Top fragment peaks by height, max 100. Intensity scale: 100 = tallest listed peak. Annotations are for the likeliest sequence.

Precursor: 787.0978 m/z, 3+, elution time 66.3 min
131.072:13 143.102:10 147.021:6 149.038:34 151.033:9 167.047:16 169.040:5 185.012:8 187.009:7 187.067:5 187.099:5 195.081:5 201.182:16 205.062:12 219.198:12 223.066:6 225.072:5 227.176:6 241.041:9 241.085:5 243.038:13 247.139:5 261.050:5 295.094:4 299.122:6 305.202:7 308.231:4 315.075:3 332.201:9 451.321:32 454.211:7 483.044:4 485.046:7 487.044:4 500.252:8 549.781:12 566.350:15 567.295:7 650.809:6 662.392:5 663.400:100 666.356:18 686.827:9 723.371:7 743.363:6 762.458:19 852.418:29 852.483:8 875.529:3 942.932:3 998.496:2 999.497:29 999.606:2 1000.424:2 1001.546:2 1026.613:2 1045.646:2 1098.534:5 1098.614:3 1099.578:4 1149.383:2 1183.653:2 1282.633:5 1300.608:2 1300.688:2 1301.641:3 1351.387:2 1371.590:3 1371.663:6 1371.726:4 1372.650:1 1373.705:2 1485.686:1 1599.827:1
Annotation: 227.176 [int(LL)], 332.201 [y3^2+], 451.321 [y1], 454.211 [b1], 566.350 [y2], 567.295 [b2], 663.400 [y3], 666.356 [b3], 723.371 [b4], 762.458 [y4], 852.418 [b5], 999.497 [b6], 1282.633 [b9-18], 1300.608 [b9], 1371.663 [b10]
Rank 1: (+304.21)-C(+45.99)LVGEFVSDALLVPDK(+304.21)
How sure: high
Theoretical neutral mass: 2358.2788 Da; Matched intensity: 45%; Cleavages seen: 12 of 15; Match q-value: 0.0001; Protein match: Amyloid-beta precursor protein (APP, P05067); Protein's organism: Homo sapiens

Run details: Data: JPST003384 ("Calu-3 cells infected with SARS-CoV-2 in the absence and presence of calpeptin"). Sample origin: Homo sapiens. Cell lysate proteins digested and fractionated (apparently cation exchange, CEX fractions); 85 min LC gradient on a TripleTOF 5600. The sample: strain: Calu-3; material: cells. Proteolytic enzyme: trypsin. The mass spectrometer used for acquisition was TripleTOF 5600.